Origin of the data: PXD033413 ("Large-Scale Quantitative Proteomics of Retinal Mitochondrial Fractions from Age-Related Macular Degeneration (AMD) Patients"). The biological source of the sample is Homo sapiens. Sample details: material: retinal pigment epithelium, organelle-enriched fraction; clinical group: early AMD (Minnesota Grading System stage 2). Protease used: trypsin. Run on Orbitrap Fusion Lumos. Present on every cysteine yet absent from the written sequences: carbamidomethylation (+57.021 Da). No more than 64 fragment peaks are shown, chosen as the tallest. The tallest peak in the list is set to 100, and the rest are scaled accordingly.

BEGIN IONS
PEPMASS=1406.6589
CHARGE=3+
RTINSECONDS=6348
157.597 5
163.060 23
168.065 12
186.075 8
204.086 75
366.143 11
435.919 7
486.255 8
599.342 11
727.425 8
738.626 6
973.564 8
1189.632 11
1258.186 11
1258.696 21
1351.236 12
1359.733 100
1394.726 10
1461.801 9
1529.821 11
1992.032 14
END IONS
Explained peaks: nothing assigned
Candidate peptides: no confident match
Measured neutral mass: 4216.955 Da